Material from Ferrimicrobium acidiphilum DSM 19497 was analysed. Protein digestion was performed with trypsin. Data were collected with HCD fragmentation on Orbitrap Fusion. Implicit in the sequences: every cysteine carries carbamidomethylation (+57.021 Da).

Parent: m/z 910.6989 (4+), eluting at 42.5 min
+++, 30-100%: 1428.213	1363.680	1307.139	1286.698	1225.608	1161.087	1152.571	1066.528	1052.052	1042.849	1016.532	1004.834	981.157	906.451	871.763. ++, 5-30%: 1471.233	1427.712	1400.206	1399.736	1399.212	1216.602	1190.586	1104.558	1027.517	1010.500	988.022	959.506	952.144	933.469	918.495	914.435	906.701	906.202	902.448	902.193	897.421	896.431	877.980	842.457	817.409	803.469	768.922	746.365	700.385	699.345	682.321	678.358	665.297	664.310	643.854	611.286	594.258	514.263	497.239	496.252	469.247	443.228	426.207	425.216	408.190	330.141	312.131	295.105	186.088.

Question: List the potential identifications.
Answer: ANGSIANASGALYEW[Dioxidation]AGGYAFHLPTVADAGKIEASK (confidence 0.90)

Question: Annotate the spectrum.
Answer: 186.088 b2+ | 312.131 b4-H2O+ | 330.141 b4+ | 425.216 b5-H2O+ | 443.228 b5+ | 496.252 b6-H2O+ | 497.239 b6-NH3+ | 514.263 b6+ | 611.286 b7-NH3+ | 643.854 y13++ | 682.321 b8-NH3+ | 699.345 b8+ | 768.922 y15++ | 803.469 y8+ | 817.409 y23+++ | 842.457 y16++ | 871.763 y24+++ | 877.980 y17++ | 896.431 b11-H2O+ | 906.202 precursor-H2O++++ | 906.451 precursor-NH3++++ | 906.701 precursor-NH3++++ M+1 | 914.435 b11+ | 918.495 y9+ | 952.144 y27+++ | 959.506 y18++ | 981.157 y28+++ | 988.022 y19++ | 1004.834 y29+++ | 1010.500 b12-NH3+ | 1016.532 y20++ | 1027.517 b12+ | 1042.849 y30+++ | 1052.052 y21++ | 1066.528 y31+++ | 1152.571 y22-NH3++ | 1161.087 y22++ | 1190.586 b13+ | 1216.602 y23-H2O++ | 1225.608 y23++ | 1286.698 y13+ | 1307.139 y24++ | 1363.680 y25++ | 1399.212 y26++ | 1427.712 y27++ | 1428.213 y27++ M+1 | 1471.233 y28++